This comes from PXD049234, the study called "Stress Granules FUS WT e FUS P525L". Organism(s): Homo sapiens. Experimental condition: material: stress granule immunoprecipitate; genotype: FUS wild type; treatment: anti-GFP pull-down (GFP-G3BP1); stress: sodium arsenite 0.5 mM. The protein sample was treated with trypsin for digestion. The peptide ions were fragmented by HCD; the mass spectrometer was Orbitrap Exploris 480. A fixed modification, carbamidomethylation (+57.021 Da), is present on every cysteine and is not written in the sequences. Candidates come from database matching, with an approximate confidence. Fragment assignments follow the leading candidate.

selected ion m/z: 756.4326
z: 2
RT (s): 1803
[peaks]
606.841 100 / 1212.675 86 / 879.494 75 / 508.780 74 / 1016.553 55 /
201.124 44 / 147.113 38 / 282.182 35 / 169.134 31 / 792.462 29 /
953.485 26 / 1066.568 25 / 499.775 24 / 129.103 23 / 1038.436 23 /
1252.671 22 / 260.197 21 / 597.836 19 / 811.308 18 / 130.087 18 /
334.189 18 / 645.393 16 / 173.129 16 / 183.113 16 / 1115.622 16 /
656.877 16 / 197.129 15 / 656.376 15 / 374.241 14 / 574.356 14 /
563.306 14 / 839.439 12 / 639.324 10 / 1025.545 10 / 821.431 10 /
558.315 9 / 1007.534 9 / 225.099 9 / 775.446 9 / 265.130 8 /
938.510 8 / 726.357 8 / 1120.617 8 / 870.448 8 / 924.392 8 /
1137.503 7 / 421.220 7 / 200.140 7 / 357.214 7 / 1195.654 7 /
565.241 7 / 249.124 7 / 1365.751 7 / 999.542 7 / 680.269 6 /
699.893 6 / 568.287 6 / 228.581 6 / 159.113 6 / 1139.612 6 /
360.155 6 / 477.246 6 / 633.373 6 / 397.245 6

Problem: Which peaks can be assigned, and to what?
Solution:
  129.103 y1-H2O
  130.087 y1-NH3
  147.113 y1
  169.134 internal VP-CO
  173.129 a2
  183.113 b2-H2O
  197.129 internal VP
  201.124 b2
  225.099 internal HS
  260.197 y2
  282.182 b3-H2O
  334.189 internal PVH
  357.214 y3-NH3
  374.241 y3
  397.245 b4
  421.220 internal PVHS
  499.775 y9-H2O²⁺
  508.780 y9²⁺
  558.315 y10²⁺
  568.287 internal PVHSF
  574.356 y5
  597.836 y11-H2O²⁺
  606.841 y11²⁺
  633.373 b6
  639.324 internal PVHSFA
  645.393 y6
  656.376 y12²⁺
  656.877 y12²⁺ isotope
  699.893 y13²⁺
  792.462 y7
  879.494 y8
  938.510 b9
  1007.534 b10-H2O
  1016.553 y9
  1025.545 b10
  1115.622 y10
  1120.617 b11-H2O
  1195.654 y11-NH3
  1212.675 y11
  1252.671 b12
  1365.751 b13

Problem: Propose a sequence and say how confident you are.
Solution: ISVPVHSFASLNIK
Confidence: high

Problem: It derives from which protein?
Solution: Peripherin (PRPH, P41219), residues 407 to 420.

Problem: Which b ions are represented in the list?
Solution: b2, b4, b6, b9, b10, b12 and b13.